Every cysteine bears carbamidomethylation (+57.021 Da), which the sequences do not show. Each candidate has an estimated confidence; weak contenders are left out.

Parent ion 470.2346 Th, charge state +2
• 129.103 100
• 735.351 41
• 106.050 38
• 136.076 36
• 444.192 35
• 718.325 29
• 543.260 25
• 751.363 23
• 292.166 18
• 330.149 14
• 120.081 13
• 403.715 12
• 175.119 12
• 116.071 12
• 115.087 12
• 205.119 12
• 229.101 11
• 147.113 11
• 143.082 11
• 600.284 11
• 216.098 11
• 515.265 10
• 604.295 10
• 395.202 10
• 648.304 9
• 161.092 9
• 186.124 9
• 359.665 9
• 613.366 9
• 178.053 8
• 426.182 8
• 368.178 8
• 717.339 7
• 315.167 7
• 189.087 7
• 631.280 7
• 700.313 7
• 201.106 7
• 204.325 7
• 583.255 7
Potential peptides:
#1 YKPMTNVS (prob. 85%)
#2 anything else (prob. 15%)
Chemical formula: C41H66N10O13S
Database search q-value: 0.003
Protein match: Negative elongation factor A (NELFA, Q9H3P2)
Location: 521-528
Species: Homo sapiens
Observed mass: 938.455 Da
Order not shown by the fragments: Y1-K2, P3-N6
Interpreted peaks:
106.050 y1
136.076 Imm-Y
205.119 y2
292.166 b2
315.167 TNV internal
330.149 PMT internal
359.665 b6-NH3++
368.178 b6++
444.192 PMTN internal
543.260 PMTNV internal
631.280 y6-NH3
648.304 y6
717.339 b6-H2O
718.325 b6-NH3
735.351 b6

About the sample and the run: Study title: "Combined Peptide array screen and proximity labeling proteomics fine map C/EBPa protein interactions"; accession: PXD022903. The sample was obtained from Homo sapiens. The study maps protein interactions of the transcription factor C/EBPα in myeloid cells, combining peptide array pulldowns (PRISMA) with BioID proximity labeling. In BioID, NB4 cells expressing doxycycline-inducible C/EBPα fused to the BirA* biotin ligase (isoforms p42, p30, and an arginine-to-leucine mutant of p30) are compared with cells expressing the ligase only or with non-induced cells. The sample: strain: NB4; material: cells; extract: neutravidin pulldown of biotinylated proteins; method: BioID, label-free DDA, Q Exactive HF-X. For digestion, trypsin was used. Precursors were fragmented using HCD.